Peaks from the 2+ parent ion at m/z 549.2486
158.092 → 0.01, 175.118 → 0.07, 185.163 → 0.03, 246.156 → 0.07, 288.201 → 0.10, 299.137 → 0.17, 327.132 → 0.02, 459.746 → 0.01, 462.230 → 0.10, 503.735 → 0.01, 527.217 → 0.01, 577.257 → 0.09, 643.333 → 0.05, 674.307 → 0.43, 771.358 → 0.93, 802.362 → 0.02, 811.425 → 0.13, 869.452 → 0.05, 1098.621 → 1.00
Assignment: YYPPDSEAR 99%
Modifications: none | Elemental formula: C49H68N12O17 | Share of listed intensity explained: 57% | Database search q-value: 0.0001 | Protein: Serine/threonine-protein kinase/endoribonuclease IRE2 (ERN2, Q76MJ5) | Protein positions: 909-917 | Observed mass: 1096.483 Da | Residues the ladder does not order: S6-E7
Fragment assignments: 771.358 (y(7)); 674.307 (y(6)); 299.137 (a(2)); 462.230 (y(4)); 577.257 (y(5)); 175.118 (y(1)); 246.156 (y(2)); 327.132 (b(2)); 158.092 (y(1)-17)

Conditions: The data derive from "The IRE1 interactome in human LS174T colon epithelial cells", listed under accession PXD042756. The sample comes from Homo sapiens. Recorded for this sample: strain: LS174T; material: colon epithelial cell line. Proteolytic enzyme: trypsin. Acquisition instrument: Q Exactive. Multiply charged fragments may be listed at their singly charged m/z, since the data were charge-deconvoluted.